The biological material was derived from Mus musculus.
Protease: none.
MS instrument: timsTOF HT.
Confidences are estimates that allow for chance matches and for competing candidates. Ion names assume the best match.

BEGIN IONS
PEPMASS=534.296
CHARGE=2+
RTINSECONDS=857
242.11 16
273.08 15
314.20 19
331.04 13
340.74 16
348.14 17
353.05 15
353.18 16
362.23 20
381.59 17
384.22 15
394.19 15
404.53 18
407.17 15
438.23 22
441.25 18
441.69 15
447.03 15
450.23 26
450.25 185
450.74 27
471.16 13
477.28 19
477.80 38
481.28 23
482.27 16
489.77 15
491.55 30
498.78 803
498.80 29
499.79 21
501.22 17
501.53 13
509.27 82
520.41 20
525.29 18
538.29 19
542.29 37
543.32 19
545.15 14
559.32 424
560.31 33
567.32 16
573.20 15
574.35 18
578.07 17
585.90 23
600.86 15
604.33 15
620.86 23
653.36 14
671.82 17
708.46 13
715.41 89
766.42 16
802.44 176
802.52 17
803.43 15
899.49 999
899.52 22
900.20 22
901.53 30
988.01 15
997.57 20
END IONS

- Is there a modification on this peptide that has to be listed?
  The answer is no.

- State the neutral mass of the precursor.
  Subtract 1.00728 from the m/z and multiply the result by 2: 1066.577 Da.

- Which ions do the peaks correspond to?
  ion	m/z
y9	899.49
y10++	498.78
y5	559.32
y9++	450.25
y8	802.44
y7	715.41
b6	509.27
y5-NH3	542.29
a6	481.28
PPSGV internal	438.23
y9-H2O++	441.25
precursor-H2O++	525.29
b4	353.18
y10-H2O++	489.77

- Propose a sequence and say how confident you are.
  APPSGVPSSIR
Confidence: secure
Could also be: none in contention